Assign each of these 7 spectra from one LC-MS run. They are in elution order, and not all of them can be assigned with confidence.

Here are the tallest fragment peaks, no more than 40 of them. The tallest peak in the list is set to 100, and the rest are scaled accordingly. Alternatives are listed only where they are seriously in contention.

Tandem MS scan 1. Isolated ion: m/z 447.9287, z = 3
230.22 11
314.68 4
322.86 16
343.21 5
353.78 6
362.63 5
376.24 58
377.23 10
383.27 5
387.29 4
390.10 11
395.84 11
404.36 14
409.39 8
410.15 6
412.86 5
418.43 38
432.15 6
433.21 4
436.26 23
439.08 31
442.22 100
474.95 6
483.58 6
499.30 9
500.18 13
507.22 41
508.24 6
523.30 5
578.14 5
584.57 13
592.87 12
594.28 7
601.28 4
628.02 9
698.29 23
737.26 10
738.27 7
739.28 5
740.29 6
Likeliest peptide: (+229.16)-LPSGNHMK(+229.16)
Confidence in the match: 80%
Assigned peaks: y1 376.24; y2 507.22; y3 2+ 322.86; y7 2+ 500.18; b1 343.21; b5 698.29; b6 2+ 418.43; a3 499.30; parent-H2O 3+ 442.22; y1 13C 377.23; y2 13C 508.24

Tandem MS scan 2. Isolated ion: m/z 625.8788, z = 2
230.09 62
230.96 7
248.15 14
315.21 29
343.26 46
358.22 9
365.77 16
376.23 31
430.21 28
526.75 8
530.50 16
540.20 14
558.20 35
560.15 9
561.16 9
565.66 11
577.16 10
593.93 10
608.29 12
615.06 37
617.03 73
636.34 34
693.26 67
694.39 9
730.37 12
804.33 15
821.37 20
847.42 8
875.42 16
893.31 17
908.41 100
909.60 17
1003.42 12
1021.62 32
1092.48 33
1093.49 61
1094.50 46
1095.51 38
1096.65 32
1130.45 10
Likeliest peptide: (+229.16)-ISQGPYK(+229.16)
Confidence in the match: 80%
Assigned peaks: y1 376.23; y3 636.34; y4 693.26; y5 821.37; y6 908.41; b1 343.26; b2 430.21; b3 558.20; b6 875.42; y1-H2O 358.22; y5-NH3 804.33; b3-H2O 540.20; a1 315.21; a6 847.42; parent-H2O 2+ 617.03; y4 13C 694.39; y6 13C 909.60

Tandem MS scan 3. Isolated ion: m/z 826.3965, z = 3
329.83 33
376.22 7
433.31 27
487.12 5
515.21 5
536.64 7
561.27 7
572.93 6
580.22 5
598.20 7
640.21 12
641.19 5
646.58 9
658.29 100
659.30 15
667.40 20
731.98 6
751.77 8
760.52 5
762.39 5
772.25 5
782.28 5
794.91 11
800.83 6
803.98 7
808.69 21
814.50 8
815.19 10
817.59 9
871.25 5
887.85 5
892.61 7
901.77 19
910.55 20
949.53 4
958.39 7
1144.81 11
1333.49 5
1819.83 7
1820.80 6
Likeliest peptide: unassigned

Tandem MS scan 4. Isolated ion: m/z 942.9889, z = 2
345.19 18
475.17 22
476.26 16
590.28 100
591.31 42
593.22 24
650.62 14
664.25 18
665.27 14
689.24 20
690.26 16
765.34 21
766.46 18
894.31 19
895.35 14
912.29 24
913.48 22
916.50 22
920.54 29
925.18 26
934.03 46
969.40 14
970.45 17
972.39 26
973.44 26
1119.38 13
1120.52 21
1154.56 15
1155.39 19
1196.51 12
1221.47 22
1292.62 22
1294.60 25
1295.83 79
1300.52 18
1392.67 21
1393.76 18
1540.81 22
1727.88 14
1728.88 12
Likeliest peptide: unassigned

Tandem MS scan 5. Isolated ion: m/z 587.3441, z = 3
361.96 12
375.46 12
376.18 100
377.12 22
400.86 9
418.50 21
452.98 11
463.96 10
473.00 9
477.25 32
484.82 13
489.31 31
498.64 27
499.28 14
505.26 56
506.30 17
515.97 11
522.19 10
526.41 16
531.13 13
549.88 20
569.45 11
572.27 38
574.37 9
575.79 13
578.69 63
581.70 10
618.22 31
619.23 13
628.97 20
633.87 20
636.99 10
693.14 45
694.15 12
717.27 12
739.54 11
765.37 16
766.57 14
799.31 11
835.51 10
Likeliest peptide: (+229.16)-LHELLC(+57.02)FLEK(+229.16)
Confidence in the match: 75%
Assigned peaks: y1 376.18; y2 505.26; y3 618.22; y4 765.37; b5 835.51; b5 2+ 418.50; b7 2+ 572.27; b9 2+ 693.14; b6-H2O 2+ 489.31; y1 13C 377.12; y2 13C 506.30; y3 13C 619.23

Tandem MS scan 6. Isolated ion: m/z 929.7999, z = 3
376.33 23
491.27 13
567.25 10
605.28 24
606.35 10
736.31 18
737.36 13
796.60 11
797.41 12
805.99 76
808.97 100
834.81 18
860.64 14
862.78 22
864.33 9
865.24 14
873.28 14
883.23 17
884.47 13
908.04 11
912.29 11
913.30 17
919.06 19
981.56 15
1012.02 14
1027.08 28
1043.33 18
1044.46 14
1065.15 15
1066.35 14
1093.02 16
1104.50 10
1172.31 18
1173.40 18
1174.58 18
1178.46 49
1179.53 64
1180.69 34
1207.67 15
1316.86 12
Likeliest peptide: (+229.16)-LMSSNSTDLPLNIEC(+57.02)FMNDK(+229.16)
Confidence in the match: 98%
From protein: Heat shock protein 105 kDa (HSPH1, Q92598) | Location: 276-295 | Species: Homo sapiens
Assigned peaks: y1 376.33; y2 491.27; y3 605.28; y4 736.31; y5 883.23; y6 1043.33; y7 1172.31; b9 1178.46; b14 2+ 873.28; y5-H2O 865.24; y3 13C 606.35; y6 13C 1044.46

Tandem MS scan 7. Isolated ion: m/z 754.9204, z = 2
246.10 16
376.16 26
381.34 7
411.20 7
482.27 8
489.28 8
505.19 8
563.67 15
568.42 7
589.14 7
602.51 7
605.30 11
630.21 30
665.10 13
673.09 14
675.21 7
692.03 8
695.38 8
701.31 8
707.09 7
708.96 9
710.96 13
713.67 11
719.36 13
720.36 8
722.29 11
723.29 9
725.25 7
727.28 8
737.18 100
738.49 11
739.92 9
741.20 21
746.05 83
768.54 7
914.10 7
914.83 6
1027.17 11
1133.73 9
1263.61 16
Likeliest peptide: unidentified

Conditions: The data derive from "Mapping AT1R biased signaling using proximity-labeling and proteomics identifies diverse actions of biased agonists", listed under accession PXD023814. This sample is of Homo sapiens origin. Recorded for this sample: material: cells (streptavidin-enriched proximity-labeled proteins); genotype: doxycycline-inducible AT1R-APEX overexpression; extract: biotin-streptavidin enrichment; method: TMT multiplexed labeling, Orbitrap. The protease here was trypsin. The data were collected using CID fragmentation. Fragment m/z values are accurate only to about 0.5.